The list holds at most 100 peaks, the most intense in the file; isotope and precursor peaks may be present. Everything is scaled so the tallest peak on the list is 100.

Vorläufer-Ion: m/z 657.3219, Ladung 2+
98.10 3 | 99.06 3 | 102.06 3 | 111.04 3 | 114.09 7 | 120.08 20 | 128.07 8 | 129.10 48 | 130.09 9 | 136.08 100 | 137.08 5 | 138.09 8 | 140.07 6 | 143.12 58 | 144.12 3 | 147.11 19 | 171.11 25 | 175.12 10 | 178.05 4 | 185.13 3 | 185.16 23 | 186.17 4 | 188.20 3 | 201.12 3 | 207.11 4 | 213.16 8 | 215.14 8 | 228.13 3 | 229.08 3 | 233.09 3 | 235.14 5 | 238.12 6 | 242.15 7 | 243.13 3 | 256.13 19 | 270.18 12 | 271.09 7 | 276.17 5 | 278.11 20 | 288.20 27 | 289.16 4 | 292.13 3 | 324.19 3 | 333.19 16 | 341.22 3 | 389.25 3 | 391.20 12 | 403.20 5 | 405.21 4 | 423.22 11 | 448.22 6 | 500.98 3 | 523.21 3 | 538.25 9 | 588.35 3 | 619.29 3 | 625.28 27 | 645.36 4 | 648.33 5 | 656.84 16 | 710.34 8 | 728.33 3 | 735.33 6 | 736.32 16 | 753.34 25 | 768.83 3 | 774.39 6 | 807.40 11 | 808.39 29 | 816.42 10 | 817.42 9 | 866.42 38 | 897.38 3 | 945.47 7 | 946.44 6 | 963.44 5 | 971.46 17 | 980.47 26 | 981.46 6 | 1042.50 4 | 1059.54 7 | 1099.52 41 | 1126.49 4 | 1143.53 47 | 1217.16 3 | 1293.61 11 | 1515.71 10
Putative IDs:
1) AVYNLQSDFEK [99%]
PTMs: none
Calculated mass: 1312.6299 Da
Observed mass: 1312.629 Da
Order not fixed by the main ion series: A1-V2, F9-E10
Explained peaks: {"136.08": "Y immonium", "143.12": "a2", "129.10": "y1-H2O", "1143.53": "y9", "866.42": "y7", "625.28": "y5", "980.47": "y8", "171.11": "b2", "753.34": "y6", "120.08": "F immonium", "278.11": "int. YN", "147.11": "y1", "736.32": "y6-NH3", "391.20": "int. YNL", "423.22": "y3", "130.09": "y1-NH3", "538.25": "y4", "242.15": "int. LQ", "448.22": "b4", "735.33": "y6-H2O", "963.44": "y8-NH3", "137.08": "Y immonium isotope", "405.21": "y3-H2O", "228.13": "int. NL", "144.12": "a2 isotope", "102.06": "E immonium"}

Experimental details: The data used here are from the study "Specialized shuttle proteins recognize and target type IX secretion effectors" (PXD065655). Origin (species): Flavobacterium johnsoniae. Experimental condition: strain: CJ1827 (streptomycin-resistant derivative of ATCC 17061); material: cell lysate; medium: Casitone Yeast Extract (CYE); extract: anti-GFP co-immunoprecipitation after DSSO cross-linking. Digested with trypsin. Mass spectrometer: Q Exactive Plus. Multiply charged fragments may be listed at their singly charged m/z, since the data were charge-deconvoluted.